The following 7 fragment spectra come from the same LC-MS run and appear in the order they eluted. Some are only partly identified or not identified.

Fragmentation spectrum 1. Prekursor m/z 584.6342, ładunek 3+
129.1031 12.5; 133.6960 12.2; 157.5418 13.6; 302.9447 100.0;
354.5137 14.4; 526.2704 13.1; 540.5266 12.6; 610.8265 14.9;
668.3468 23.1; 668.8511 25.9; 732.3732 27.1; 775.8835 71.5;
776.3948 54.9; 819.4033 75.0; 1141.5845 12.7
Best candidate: LSSQDVLRC[+57.0215]QSSSKR via the M+1 peak (highly likely)
Theoretical neutral mass: 1749.8792 Da
From protein: Histone acetyltransferase KAT6A (KAT6A, Q92794)
Organism: Homo sapiens
Precursor neutral mass: 1750.881 Da (M+1 peak)
Annotated peaks:
129.1031 12.5 <none>; 133.6960 12.2 <none>; 157.5418 13.6 <none>; 302.9447 100.0 <none>;
354.5137 14.4 <none>; 526.2704 13.1 <none>; 540.5266 12.6 <none>; 610.8265 14.9 <y10²⁺>;
668.3468 23.1 <y11²⁺>; 668.8511 25.9 <y11²⁺ M+1>; 732.3732 27.1 <y12²⁺>; 775.8835 71.5 <y13²⁺>;
776.3948 54.9 <none>; 819.4033 75.0 <y14²⁺>; 1141.5845 12.7 <none>

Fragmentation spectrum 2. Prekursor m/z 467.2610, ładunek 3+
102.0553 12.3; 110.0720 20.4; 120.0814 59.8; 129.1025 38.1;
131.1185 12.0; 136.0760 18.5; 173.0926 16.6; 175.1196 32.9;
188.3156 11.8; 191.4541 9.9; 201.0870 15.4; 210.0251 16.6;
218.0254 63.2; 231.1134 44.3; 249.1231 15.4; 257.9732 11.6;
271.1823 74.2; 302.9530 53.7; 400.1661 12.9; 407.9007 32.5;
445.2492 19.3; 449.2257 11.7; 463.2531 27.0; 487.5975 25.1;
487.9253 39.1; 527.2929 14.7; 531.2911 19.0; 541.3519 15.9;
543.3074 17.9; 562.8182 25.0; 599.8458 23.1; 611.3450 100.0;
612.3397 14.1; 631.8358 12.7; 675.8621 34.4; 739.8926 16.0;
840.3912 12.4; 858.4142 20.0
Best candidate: AELAKETDPLRR via the M+1 peak (about even)
Precursor neutral mass: 1398.761 Da (M+1 peak)
Annotated peaks:
102.0553 12.3 <E immonium>; 110.0720 20.4 <none>; 120.0814 59.8 <none>; 129.1025 38.1 <none>;
131.1185 12.0 <none>; 136.0760 18.5 <none>; 173.0926 16.6 <a2>; 175.1196 32.9 <y1>;
188.3156 11.8 <none>; 191.4541 9.9 <none>; 201.0870 15.4 <b2>; 210.0251 16.6 <none>;
218.0254 63.2 <none>; 231.1134 44.3 <none>; 249.1231 15.4 <none>; 257.9732 11.6 <none>;
271.1823 74.2 <y4²⁺>; 302.9530 53.7 <none>; 400.1661 12.9 <none>; 407.9007 32.5 <none>;
445.2492 19.3 <none>; 449.2257 11.7 <none>; 463.2531 27.0 <none>; 487.5975 25.1 <none>;
487.9253 39.1 <none>; 527.2929 14.7 <none>; 531.2911 19.0 <none>; 541.3519 15.9 <y4>;
543.3074 17.9 <y9²⁺>; 562.8182 25.0 <none>; 599.8458 23.1 <y10²⁺>; 611.3450 100.0 <none>;
612.3397 14.1 <none>; 631.8358 12.7 <none>; 675.8621 34.4 <none>; 739.8926 16.0 <none>;
840.3912 12.4 <none>; 858.4142 20.0 <b8>

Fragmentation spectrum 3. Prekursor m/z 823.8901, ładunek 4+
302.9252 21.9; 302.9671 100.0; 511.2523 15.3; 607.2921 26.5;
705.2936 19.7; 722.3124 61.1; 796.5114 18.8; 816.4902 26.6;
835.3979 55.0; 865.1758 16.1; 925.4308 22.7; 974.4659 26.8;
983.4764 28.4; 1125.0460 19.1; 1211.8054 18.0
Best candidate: ELEEQPTREDVKEEPGVQESFLDANM[+15.9949]QK via the M+1 peak (about even)
Precursor neutral mass: 3291.531 Da (M+1 peak)
Annotated peaks:
302.9252 21.9 <none>; 302.9671 100.0 <none>; 511.2523 15.3 <int(PGVQE)>; 607.2921 26.5 <y5>;
705.2936 19.7 <y6-NH3>; 722.3124 61.1 <y6>; 796.5114 18.8 <none>; 816.4902 26.6 <none>;
835.3979 55.0 <y7>; 865.1758 16.1 <none>; 925.4308 22.7 <b16-NH3²⁺>; 974.4659 26.8 <b17-H2O²⁺>;
983.4764 28.4 <b8>; 1125.0460 19.1 <none>; 1211.8054 18.0 <none>

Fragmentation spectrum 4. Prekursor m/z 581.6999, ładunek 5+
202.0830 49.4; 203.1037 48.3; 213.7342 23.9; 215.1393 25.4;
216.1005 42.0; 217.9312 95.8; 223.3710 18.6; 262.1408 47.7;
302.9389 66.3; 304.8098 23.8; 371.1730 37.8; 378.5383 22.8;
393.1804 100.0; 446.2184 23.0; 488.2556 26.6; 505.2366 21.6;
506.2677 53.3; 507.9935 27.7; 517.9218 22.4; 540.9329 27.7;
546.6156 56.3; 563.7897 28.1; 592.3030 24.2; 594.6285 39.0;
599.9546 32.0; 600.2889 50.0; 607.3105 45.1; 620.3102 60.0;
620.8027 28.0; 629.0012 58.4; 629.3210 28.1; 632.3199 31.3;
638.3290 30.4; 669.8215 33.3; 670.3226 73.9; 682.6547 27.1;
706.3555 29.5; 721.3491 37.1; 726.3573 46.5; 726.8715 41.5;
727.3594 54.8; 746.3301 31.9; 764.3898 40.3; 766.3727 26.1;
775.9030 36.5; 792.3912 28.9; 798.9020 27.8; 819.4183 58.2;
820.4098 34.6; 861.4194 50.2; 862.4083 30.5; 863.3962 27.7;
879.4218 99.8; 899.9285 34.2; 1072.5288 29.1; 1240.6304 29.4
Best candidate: TTWVTKHAAENPGKYNILGTNTIMDK via the M+1 peak (more likely than not); or TTWVTKHAAENPGKYN[+0.9840]ILGTNTIMDK (less likely)
From protein: Heterogeneous nuclear ribonucleoprotein U (HNRNPU, Q00839)
Organism: Homo sapiens
Precursor neutral mass: 2903.463 Da (M+1 peak)
Annotated peaks (top candidate):
202.0830 49.4 <none>; 203.1037 48.3 <b2>; 213.7342 23.9 <none>; 215.1393 25.4 <none>;
216.1005 42.0 <none>; 217.9312 95.8 <none>; 223.3710 18.6 <none>; 262.1408 47.7 <y2>;
302.9389 66.3 <none>; 304.8098 23.8 <none>; 371.1730 37.8 <b3-H2O>; 378.5383 22.8 <none>;
393.1804 100.0 <y3>; 446.2184 23.0 <b12³⁺>; 488.2556 26.6 <b4>; 505.2366 21.6 <none>;
506.2677 53.3 <y4>; 507.9935 27.7 <none>; 517.9218 22.4 <none>; 540.9329 27.7 <none>;
546.6156 56.3 <none>; 563.7897 28.1 <none>; 592.3030 24.2 <none>; 594.6285 39.0 <none>;
599.9546 32.0 <none>; 600.2889 50.0 <b16³⁺>; 607.3105 45.1 <y5>; 620.3102 60.0 <b11²⁺>;
620.8027 28.0 <none>; 629.0012 58.4 <none>; 629.3210 28.1 <none>; 632.3199 31.3 <none>;
638.3290 30.4 <none>; 669.8215 33.3 <none>; 670.3226 73.9 <none>; 682.6547 27.1 <none>;
706.3555 29.5 <none>; 721.3491 37.1 <y6>; 726.3573 46.5 <none>; 726.8715 41.5 <none>;
727.3594 54.8 <none>; 746.3301 31.9 <none>; 764.3898 40.3 <none>; 766.3727 26.1 <none>;
775.9030 36.5 <y14-NH3²⁺>; 792.3912 28.9 <none>; 798.9020 27.8 <none>; 819.4183 58.2 <none>;
820.4098 34.6 <none>; 861.4194 50.2 <y8-H2O>; 862.4083 30.5 <y8-NH3>; 863.3962 27.7 <none>;
879.4218 99.8 <y8>; 899.9285 34.2 <none>; 1072.5288 29.1 <none>; 1240.6304 29.4 <none>

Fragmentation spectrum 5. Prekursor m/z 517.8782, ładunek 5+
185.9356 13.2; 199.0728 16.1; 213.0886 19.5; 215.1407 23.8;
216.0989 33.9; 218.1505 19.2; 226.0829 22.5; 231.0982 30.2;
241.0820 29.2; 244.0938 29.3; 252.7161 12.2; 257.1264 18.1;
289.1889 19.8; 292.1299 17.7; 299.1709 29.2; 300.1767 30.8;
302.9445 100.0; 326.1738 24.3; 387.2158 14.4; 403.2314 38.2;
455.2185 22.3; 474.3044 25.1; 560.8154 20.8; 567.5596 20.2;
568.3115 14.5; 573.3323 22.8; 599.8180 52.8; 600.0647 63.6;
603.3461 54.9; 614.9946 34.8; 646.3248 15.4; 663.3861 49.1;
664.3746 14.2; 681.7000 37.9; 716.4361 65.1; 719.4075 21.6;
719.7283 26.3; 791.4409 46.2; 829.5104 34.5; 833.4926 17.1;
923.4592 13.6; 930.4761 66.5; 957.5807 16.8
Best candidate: GLEEITVHNKDEVYQILEKGAAK via the M+1 peak (highly likely)
Theoretical neutral mass: 2583.3544 Da
From protein: Kinesin-like protein KIF11 (KIF11, P52732)
Organism: Homo sapiens
Precursor neutral mass: 2584.355 Da (M+1 peak)
Annotated peaks:
185.9356 13.2 <none>; 199.0728 16.1 <none>; 213.0886 19.5 <none>; 215.1407 23.8 <none>;
216.0989 33.9 <none>; 218.1505 19.2 <y2>; 226.0829 22.5 <none>; 231.0982 30.2 <none>;
241.0820 29.2 <none>; 244.0938 29.3 <none>; 252.7161 12.2 <none>; 257.1264 18.1 <none>;
289.1889 19.8 <y3>; 292.1299 17.7 <none>; 299.1709 29.2 <none>; 300.1767 30.8 <none>;
302.9445 100.0 <none>; 326.1738 24.3 <none>; 387.2158 14.4 <none>; 403.2314 38.2 <none>;
455.2185 22.3 <none>; 474.3044 25.1 <y5>; 560.8154 20.8 <y10²⁺>; 567.5596 20.2 <none>;
568.3115 14.5 <none>; 573.3323 22.8 <none>; 599.8180 52.8 <none>; 600.0647 63.6 <none>;
603.3461 54.9 <y6>; 614.9946 34.8 <y16³⁺>; 646.3248 15.4 <none>; 663.3861 49.1 <none>;
664.3746 14.2 <none>; 681.7000 37.9 <y18³⁺>; 716.4361 65.1 <y7>; 719.4075 21.6 <y19³⁺>;
719.7283 26.3 <none>; 791.4409 46.2 <none>; 829.5104 34.5 <y8>; 833.4926 17.1 <none>;
923.4592 13.6 <none>; 930.4761 66.5 <none>; 957.5807 16.8 <y9>

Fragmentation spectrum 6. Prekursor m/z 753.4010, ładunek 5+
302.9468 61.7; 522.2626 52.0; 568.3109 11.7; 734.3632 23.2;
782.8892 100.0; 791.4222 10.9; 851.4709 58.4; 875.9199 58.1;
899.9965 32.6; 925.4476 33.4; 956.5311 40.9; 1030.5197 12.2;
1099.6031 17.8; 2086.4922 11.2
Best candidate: RKPDGTTTLGLLHPVDPIVGEPGYC[+57.0215]PVRLGMTTGR via the M+2 peak (about even)
Precursor neutral mass: 3761.969 Da (M+2 peak)
Annotated peaks:
302.9468 61.7 <none>; 522.2626 52.0 <y14³⁺>; 568.3109 11.7 <none>; 734.3632 23.2 <y13²⁺>;
782.8892 100.0 <y14²⁺>; 791.4222 10.9 <none>; 851.4709 58.4 <b16²⁺>; 875.9199 58.1 <y16²⁺>;
899.9965 32.6 <b17²⁺>; 925.4476 33.4 <y17²⁺>; 956.5311 40.9 <b18²⁺>; 1030.5197 12.2 <y19²⁺>;
1099.6031 17.8 <none>; 2086.4922 11.2 <none>

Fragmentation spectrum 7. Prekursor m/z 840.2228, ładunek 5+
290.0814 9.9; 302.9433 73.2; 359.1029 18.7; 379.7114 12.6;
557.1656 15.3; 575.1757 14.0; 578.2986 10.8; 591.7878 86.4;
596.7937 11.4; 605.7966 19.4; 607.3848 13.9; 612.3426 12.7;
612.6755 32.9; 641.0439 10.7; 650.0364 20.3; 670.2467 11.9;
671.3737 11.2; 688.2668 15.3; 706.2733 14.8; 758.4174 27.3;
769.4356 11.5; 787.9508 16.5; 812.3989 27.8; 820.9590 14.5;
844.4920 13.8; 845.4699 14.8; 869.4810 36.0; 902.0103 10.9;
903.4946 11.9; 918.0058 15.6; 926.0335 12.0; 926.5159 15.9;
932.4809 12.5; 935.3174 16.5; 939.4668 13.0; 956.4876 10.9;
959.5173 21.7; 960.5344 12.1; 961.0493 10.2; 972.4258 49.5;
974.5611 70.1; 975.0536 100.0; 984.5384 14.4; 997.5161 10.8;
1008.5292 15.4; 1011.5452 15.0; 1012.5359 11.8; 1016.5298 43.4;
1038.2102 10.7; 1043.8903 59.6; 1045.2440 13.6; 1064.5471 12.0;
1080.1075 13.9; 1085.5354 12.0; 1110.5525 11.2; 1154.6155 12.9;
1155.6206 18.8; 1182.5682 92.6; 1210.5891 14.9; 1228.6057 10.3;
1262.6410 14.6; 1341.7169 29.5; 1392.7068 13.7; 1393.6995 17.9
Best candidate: ESC[+57.0215]ESLSC[+57.0215]LPPVSLLPHEKDKPVAEPIPIC[+57.0215]SFC[+57.0215]LGTK via the M+2 peak (highly likely)
Theoretical neutral mass: 4194.0509 Da
From protein: Histone acetyltransferase KAT6A (KAT6A, Q92794)
Organism: Homo sapiens
Precursor neutral mass: 4196.078 Da (M+2 peak)
Annotated peaks:
290.0814 9.9 <none>; 302.9433 73.2 <none>; 359.1029 18.7 <b3-H2O>; 379.7114 12.6 <none>;
557.1656 15.3 <none>; 575.1757 14.0 <b5-H2O>; 578.2986 10.8 <y5>; 591.7878 86.4 <y10²⁺>;
596.7937 11.4 <none>; 605.7966 19.4 <none>; 607.3848 13.9 <int(PPVSLL)>; 612.3426 12.7 <none>;
612.6755 32.9 <none>; 641.0439 10.7 <none>; 650.0364 20.3 <none>; 670.2467 11.9 <none>;
671.3737 11.2 <none>; 688.2668 15.3 <b6-H2O>; 706.2733 14.8 <b6>; 758.4174 27.3 <none>;
769.4356 11.5 <none>; 787.9508 16.5 <none>; 812.3989 27.8 <y7>; 820.9590 14.5 <none>;
844.4920 13.8 <none>; 845.4699 14.8 <none>; 869.4810 36.0 <none>; 902.0103 10.9 <none>;
903.4946 11.9 <none>; 918.0058 15.6 <none>; 926.0335 12.0 <none>; 926.5159 15.9 <none>;
932.4809 12.5 <none>; 935.3174 16.5 <b8-H2O>; 939.4668 13.0 <none>; 956.4876 10.9 <none>;
959.5173 21.7 <none>; 960.5344 12.1 <none>; 961.0493 10.2 <none>; 972.4258 49.5 <y8>;
974.5611 70.1 <none>; 975.0536 100.0 <none>; 984.5384 14.4 <none>; 997.5161 10.8 <none>;
1008.5292 15.4 <none>; 1011.5452 15.0 <y27³⁺>; 1012.5359 11.8 <none>; 1016.5298 43.4 <none>;
1038.2102 10.7 <none>; 1043.8903 59.6 <y28³⁺>; 1045.2440 13.6 <none>; 1064.5471 12.0 <none>;
1080.1075 13.9 <none>; 1085.5354 12.0 <none>; 1110.5525 11.2 <none>; 1154.6155 12.9 <none>;
1155.6206 18.8 <none>; 1182.5682 92.6 <y10>; 1210.5891 14.9 <none>; 1228.6057 10.3 <none>;
1262.6410 14.6 <none>; 1341.7169 29.5 <none>; 1392.7068 13.7 <y12>; 1393.6995 17.9 <y12 M+1>

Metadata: The sample was prepared from Homo sapiens. The sample: strain: HEK293; material: cells; extract: FLAG immunoprecipitation. Digest: trypsin. How were the spectra acquired? On Q Exactive HF, using HCD.